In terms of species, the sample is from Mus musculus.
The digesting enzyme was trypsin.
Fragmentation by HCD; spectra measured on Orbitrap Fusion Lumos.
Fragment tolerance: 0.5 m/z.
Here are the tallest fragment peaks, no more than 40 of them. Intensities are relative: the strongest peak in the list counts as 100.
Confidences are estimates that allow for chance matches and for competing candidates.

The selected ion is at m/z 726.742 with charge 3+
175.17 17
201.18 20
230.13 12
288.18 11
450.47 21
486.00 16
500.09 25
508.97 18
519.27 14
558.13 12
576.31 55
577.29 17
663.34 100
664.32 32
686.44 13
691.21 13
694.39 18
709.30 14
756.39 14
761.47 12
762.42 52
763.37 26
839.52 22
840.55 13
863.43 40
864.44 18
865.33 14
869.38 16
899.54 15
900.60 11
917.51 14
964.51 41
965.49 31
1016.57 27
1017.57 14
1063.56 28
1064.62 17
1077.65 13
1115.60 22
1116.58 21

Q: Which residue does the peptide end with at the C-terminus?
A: The residue is arginine (R).

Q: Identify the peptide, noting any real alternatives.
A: ALKPGSLYSVVVTTVSGGISSR
Estimated confidence: confident, 99%

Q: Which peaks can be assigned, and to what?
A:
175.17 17 y1
201.18 20 n/a
230.13 12 n/a
288.18 11 n/a
450.47 21 n/a
486.00 16 n/a
500.09 25 n/a
508.97 18 b10^2+
519.27 14 y5
558.13 12 n/a
576.31 55 y6
577.29 17 y6 isotope
663.34 100 y7
664.32 32 y7 isotope
686.44 13 n/a
691.21 13 n/a
694.39 18 n/a
709.30 14 b14^2+
756.39 14 y15^2+
761.47 12 n/a
762.42 52 y8
763.37 26 y8 isotope
839.52 22 n/a
840.55 13 n/a
863.43 40 y9
864.44 18 y9 isotope
865.33 14 n/a
869.38 16 n/a
899.54 15 b9-H2O
900.60 11 n/a
917.51 14 b9
964.51 41 y10
965.49 31 y10 isotope
1016.57 27 b10
1017.57 14 b10 isotope
1063.56 28 y11
1064.62 17 y11 isotope
1077.65 13 n/a
1115.60 22 b11
1116.58 21 n/a